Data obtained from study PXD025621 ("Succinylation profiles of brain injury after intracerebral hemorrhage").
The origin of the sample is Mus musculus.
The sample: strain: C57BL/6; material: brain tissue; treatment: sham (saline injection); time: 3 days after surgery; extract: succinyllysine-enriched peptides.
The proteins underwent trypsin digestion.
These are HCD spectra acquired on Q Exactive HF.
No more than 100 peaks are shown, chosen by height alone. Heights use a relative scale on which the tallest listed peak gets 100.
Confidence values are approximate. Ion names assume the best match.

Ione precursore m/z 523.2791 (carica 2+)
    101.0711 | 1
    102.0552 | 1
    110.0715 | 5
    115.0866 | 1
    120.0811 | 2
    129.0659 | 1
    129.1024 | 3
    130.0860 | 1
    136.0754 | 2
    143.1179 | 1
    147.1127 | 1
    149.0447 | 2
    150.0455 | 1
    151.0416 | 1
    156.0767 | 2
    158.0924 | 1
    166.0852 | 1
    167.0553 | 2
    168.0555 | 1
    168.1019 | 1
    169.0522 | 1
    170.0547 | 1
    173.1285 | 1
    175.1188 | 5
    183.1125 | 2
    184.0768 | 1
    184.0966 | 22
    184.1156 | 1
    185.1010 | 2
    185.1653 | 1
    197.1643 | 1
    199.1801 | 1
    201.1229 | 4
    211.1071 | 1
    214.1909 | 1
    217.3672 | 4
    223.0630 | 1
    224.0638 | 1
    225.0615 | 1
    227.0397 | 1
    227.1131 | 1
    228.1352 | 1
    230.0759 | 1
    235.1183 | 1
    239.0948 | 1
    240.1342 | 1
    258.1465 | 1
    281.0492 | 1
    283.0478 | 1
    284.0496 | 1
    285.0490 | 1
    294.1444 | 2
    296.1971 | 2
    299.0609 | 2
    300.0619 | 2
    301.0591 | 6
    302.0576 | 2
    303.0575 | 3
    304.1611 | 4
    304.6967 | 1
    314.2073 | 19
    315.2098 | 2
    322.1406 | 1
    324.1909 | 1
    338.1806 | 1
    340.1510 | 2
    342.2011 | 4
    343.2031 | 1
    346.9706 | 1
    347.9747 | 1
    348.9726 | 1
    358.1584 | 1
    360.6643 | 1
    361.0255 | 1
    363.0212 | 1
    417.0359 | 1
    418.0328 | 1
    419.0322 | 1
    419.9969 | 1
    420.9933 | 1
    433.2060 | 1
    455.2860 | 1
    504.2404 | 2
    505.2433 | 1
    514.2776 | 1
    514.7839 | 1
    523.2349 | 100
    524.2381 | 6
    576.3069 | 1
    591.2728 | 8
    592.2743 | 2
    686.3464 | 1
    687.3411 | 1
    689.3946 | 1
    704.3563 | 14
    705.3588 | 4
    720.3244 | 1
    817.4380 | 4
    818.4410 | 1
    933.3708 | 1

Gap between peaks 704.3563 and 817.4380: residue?
The gap comes to 113.0817. The residue that fits is leucine or isoleucine (L/I), residue mass 113.0841.

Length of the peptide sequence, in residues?
8 residues in total.

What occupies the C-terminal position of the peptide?
R = arginine.

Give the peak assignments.
175.1188: y1+ +R
304.1611: y2+ +E
433.2060: y3+ +E
504.2404: y4+ +A
591.2728: y5+ +S
704.3563: y6+ +L
817.4380: y7+ +L
342.2011: b2+ +K(+100.02)L
455.2860: b3+ +L
158.0924: y1-NH3+
686.3464: y6-H2O+
324.1909: b2-H2O+
201.1229: a1+
314.2073: a2+
514.2776: prec-H2O++
102.0552: Imm-E
315.2098: a2+ iso1
343.2031: b2+ iso1
505.2433: y4+ iso1
514.7839: prec-H2O++ iso1
592.2743: y5+ iso1
705.3588: y6+ iso1
818.4410: y7+ iso1

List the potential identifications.
K(+100.02)LLSAEER, 0.99

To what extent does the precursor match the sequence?
With a calculated m/z of 523.2798, the error comes to -1.4 ppm.

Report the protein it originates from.
Septin-5 (Septin5, Q9Z2Q6), residues 74 to 81; number of other genes with the same peptide: 1.